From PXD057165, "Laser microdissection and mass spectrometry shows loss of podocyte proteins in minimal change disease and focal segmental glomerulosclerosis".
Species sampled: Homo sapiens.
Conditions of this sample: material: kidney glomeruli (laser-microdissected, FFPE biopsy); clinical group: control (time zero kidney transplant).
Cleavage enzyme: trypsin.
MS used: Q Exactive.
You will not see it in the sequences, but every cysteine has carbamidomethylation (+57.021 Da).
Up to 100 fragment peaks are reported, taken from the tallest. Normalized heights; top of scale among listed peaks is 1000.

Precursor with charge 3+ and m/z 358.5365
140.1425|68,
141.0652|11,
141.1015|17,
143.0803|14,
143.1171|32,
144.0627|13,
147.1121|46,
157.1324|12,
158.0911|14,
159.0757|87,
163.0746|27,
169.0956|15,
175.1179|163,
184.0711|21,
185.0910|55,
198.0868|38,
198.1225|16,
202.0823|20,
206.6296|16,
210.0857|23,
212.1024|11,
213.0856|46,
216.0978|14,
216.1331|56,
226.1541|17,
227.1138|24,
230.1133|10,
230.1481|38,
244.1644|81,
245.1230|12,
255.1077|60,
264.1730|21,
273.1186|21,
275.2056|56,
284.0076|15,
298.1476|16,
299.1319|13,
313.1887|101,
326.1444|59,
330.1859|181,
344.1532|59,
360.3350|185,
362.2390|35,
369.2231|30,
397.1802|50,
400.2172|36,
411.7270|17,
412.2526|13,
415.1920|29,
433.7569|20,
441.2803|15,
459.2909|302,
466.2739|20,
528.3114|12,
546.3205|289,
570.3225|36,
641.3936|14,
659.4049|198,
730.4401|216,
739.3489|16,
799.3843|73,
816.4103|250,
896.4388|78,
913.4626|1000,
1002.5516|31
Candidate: AGGSAALSPSKK, 99%
Mods: none
Calculated monoisotopic mass: 1072.5877 Da
Share of listed intensity explained: 39%
Bond coverage: 9 of 11
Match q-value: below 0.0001
Species: Homo sapiens
Measured neutral mass: 1072.588 Da
Assigned peaks: y1 147.1121, a3 158.0911, int(GGS-H2O) 184.0711, int(GSA-H2O) 198.0868, int(GGS) 202.0823, int(SAA-H2O) 212.1024, int(GSA) 216.0978, int(SAA) 230.1133, y4(2+) 230.1481, a4 245.1230, b4-H2O 255.1077, b4 273.1186, y2 275.2056, b5-H2O 326.1444, b5 344.1532, y3 362.2390, b6-H2O 397.1802, int(SPSK) 400.2172, b6 415.1920, y4-H2O 441.2803, y4 459.2909, y5-H2O 528.3114, y5 546.3205, y6-H2O 641.3936, y6 659.4049, y7 730.4401, b10 799.3843, y11 1002.5516